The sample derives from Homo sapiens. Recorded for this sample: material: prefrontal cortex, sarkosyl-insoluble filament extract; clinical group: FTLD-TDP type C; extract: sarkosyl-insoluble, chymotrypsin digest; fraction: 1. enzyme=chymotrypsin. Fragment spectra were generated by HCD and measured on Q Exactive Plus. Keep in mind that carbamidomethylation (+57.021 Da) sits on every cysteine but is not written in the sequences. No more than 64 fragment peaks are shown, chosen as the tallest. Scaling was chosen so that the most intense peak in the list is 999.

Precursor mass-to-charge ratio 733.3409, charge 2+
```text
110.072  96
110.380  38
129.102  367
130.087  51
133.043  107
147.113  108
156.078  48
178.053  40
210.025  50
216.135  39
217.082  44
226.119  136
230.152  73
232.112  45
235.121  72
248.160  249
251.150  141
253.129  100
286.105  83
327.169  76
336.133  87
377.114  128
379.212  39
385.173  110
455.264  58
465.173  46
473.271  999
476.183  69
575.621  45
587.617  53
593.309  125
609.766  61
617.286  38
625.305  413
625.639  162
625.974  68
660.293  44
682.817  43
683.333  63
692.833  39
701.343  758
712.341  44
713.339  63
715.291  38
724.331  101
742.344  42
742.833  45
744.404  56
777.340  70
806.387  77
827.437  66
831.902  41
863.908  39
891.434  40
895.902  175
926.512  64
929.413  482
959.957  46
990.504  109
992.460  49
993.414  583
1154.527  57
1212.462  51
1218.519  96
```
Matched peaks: 147.113: y1, 248.160: y2, 473.271: y4, 744.404: y6, 891.434: y7, 990.504: y8, 625.305: y10^2, 682.817: y11^2, 217.082: b2, 377.114: b3, 476.183: b4, 993.414: b8, 1218.519: b10, 609.766: b10^2, 660.293: b11^2, 129.102: y1-H2O, 130.087: y1-NH3, 230.152: y2-H2O, 455.264: y4-H2O, 827.437: y7-CH4SO, 926.512: y8-CH4SO, 593.309: y10-CH4SO^2, 929.413: b8-CH4SO, 1154.527: b10-CH4SO, 701.343: precursor-CH4SO^2, 724.331: precursor-H2O^2, 226.119: int. PQ, 327.169: int. PQT, 133.043: imm(C(cam))
Candidate: TDCVVM[+15.9949]RDPQTK
P(correct): 0.99
Molecular formula: C58H100N18O22S2 | Precursor error: -1.9 ppm | Bond coverage: 9 of 11 | From protein: Heterogeneous nuclear ribonucleoprotein A3 (HNRNPA3, P51991) | Protein's organism: Homo sapiens | Peptide ends: one end was not made by the enzyme | Stretches of unproven order: R7-D8, P9-Q10